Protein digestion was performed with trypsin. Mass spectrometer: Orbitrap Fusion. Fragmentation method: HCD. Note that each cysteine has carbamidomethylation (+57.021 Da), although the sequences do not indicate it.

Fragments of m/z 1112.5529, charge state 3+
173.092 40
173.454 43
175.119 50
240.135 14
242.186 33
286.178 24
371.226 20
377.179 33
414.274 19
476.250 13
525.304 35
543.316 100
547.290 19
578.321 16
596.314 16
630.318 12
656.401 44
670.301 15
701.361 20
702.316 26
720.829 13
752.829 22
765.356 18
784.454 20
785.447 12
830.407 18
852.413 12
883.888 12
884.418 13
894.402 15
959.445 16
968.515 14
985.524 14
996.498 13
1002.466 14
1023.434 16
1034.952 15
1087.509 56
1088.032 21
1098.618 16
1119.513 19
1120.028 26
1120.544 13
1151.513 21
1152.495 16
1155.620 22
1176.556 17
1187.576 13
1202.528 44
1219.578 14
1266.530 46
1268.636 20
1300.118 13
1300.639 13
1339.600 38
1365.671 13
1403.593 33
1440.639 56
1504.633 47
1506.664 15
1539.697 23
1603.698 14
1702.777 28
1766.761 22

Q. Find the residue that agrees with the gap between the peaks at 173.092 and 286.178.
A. The gap comes to 113.086. The residue that fits is leucine or isoleucine (L/I), residue mass 113.084.

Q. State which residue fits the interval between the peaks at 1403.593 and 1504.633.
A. The separation is 101.040, consistent with threonine (T) at residue mass 101.048.

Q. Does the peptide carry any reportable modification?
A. Yes, modified as follows: oxidation on M25.

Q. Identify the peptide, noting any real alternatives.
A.
1) TAIKEIQNSIGITTVYVTHDQEEAM[Oxidation]AVSDR 99%

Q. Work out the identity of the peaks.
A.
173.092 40 b2
173.454 43 ?
175.119 50 y1
240.135 14 ?
242.186 33 int IK
286.178 24 b3
371.226 20 int IKE
377.179 33 y3
414.274 19 b4
476.250 13 y4
525.304 35 b5-H2O
543.316 100 b5
547.290 19 y5
578.321 16 b11^2
596.314 16 ?
630.318 12 y6-CH4SO
656.401 44 b6
670.301 15 ?
701.361 20 y7-CH4SO
702.316 26 ?
720.829 13 ?
752.829 22 y13^2
765.356 18 y7
784.454 20 b7
785.447 12 b15^2
830.407 18 y8-CH4SO
852.413 12 ?
883.888 12 y15^2
884.418 13 ?
894.402 15 y8
959.445 16 y9-CH4SO
968.515 14 b9-NH3
985.524 14 b9
996.498 13 ?
1002.466 14 ?
1023.434 16 y9
1034.952 15 ?
1087.509 56 y10-CH4SO
1088.032 21 ?
1098.618 16 b10
1119.513 19 y20^2
1120.028 26 ?
1120.544 13 ?
1151.513 21 y10
1152.495 16 ?
1155.620 22 b11
1176.556 17 ?
1187.576 13 y22-CH4SO^2
1202.528 44 y11-CH4SO
1219.578 14 y22^2
1266.530 46 y11
1268.636 20 ?
1300.118 13 ?
1300.639 13 ?
1339.600 38 ?
1365.671 13 ?
1403.593 33 y12
1440.639 56 y13-CH4SO
1504.633 47 y13
1506.664 15 ?
1539.697 23 y14-CH4SO
1603.698 14 y14
1702.777 28 y15-CH4SO
1766.761 22 y15

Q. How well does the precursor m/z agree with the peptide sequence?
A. Computed m/z 1112.5523, giving +0.5 ppm error.

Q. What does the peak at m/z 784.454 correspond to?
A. m/z 784.454, ion b7, the first 7 residues (TAIKEIQ), charge 1+.

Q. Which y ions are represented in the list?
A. y1, y3, y4, y5, y7, y8, y9, y10, y11, y12, y13, y14, y15, y20 and y22.